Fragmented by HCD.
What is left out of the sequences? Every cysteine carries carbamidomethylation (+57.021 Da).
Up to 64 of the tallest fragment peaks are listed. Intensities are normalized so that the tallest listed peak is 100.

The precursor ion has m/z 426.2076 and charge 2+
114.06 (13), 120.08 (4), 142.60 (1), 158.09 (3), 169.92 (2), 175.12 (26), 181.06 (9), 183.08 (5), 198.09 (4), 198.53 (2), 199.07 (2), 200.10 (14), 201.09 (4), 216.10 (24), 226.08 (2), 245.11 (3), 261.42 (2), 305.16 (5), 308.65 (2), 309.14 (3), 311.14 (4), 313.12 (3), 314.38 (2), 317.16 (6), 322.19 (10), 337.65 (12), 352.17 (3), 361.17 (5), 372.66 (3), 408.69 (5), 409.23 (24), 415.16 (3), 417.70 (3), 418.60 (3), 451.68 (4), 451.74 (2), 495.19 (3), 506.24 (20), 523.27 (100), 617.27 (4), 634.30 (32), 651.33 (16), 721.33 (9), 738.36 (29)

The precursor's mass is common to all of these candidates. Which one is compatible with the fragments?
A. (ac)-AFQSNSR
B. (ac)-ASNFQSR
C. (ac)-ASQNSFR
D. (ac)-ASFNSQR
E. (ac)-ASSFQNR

(ac)-ASQNSFR (C). How many b and y ions match? 3 for A, 5 for B, 8 for C, 5 for D and 5 for E.

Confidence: 99%
Marked peaks: y4 (523.27); y5-NH3 (634.30); y6 (738.36); y1 (175.12); y3 (409.23); internal SQ (216.10); y4-NH3 (506.24); y5 (651.33); b1 (114.06); y2 (322.19); y6-NH3 (721.33); y5-H2O++ (317.16); b2-H2O (183.08); y2-NH3 (305.16); y6-NH3++ (361.17); immonium F (120.08); internal SQ-H2O (198.09); b3-H2O (311.14); b2 (201.09); y1-NH3 (158.09)